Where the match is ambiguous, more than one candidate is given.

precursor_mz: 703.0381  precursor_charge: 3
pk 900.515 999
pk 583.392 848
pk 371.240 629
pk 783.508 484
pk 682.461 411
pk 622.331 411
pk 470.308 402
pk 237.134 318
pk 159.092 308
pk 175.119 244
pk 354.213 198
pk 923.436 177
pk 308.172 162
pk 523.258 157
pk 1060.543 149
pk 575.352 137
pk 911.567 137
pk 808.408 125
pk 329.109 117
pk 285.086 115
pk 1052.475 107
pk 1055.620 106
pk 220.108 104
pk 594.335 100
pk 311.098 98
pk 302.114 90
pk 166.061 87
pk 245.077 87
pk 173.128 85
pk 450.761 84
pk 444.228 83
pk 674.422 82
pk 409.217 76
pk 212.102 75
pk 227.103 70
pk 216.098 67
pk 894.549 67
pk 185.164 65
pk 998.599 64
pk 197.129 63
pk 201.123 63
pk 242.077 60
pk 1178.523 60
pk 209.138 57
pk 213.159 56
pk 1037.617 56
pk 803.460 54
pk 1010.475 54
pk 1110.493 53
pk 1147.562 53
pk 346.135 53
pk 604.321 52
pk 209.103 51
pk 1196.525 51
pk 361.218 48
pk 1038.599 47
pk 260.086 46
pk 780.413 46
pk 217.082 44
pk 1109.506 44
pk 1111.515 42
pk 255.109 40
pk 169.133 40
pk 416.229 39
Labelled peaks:
y1 175.119
y3 371.240
y4 470.308
y5 583.392
y6 682.461
y7 783.508
y8 911.567
y9 998.599
y10 1055.620
b2 237.134
b3 308.172
b4 409.217
b6 523.258
b7 622.331
b8 808.408
b9 923.436
b10 1052.475
b11 1109.506
b12 1196.525
y3-NH3 354.213
y10-H2O 1037.617
y10-NH3 1038.599
b7-H2O 604.321
b12-H2O 1178.523
a2 209.138
a7 594.335
a8 780.413
internal VP-CO 169.133
internal TV-CO 173.128
internal VI-CO 185.164
internal VP 197.129
internal TV 201.123
internal HA 209.103
internal VI 213.159
internal SQ 216.098
internal DE-CO 217.082
internal DE 245.077
internal WD 302.114
immonium W 159.092
Peptide candidates:
1) VHATGGVWDEGSQTVIVPVR (confident, 99%)
Formula: C93H147N27O29; Theoretical neutral mass: 2106.0858 Da; Precursor error: +3.2 ppm; Explained intensity: 70%; Bond coverage: 16 of 19; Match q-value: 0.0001; Order not fixed by the main ion series: V1-H2, P18-V19

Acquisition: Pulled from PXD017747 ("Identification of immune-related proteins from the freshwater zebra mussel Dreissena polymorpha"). Organism(s): Dreissena polymorpha. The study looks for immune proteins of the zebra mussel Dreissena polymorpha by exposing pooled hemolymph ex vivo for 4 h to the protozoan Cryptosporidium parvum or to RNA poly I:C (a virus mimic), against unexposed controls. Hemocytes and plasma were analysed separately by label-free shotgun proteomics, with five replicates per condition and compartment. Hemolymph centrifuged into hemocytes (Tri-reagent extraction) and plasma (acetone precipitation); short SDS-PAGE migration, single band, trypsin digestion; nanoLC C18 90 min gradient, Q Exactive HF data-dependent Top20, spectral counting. Cleaved with trypsin. The data come from Q Exactive HF.